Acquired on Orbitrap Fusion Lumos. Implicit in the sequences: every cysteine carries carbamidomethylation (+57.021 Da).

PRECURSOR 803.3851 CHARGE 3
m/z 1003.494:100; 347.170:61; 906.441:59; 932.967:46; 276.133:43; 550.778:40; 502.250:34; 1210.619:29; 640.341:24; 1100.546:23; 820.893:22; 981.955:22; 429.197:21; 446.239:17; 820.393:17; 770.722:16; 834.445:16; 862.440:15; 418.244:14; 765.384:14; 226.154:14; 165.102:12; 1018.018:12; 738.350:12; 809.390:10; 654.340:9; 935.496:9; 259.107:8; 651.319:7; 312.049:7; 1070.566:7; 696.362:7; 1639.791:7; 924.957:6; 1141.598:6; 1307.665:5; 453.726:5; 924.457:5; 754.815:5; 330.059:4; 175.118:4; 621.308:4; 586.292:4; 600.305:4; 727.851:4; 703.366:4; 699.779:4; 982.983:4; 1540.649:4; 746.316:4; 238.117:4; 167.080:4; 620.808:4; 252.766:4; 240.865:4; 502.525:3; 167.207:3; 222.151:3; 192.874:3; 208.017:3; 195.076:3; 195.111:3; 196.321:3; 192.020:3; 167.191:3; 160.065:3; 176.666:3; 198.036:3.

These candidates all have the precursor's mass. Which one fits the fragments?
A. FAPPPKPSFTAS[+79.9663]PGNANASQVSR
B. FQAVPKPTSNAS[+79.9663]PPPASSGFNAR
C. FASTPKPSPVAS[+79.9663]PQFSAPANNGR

B, peptide FQAVPKPTSNAS[+79.9663]PPPASSGFNAR. Matched b and y ions: 7 for A, 16 for B and 2 for C.

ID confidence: high, 99%
Fragment ions:
175.118  y1
195.111  PP internal
226.154  PK internal
259.107  b2-NH3
276.133  b2
347.170  b3
418.244  a4
446.239  b4
453.726  y9++
502.250  y10++
550.778  y11++
620.808  y13-H3PO4++
621.308  y13-H3PO4++ isotope
651.319  y6
738.350  y7
770.722  p-H3PO4+++
809.390  y8
820.393  y17-H3PO4++
820.893  y17-H3PO4++ isotope
906.441  y9
932.967  y19-H3PO4++
981.955  y19++
1003.494  y10
1018.018  y21-H3PO4++
1070.566  b10
1100.546  y11
1141.598  b11
1210.619  b12-H3PO4
1307.665  b13-H3PO4
1639.791  y17-H3PO4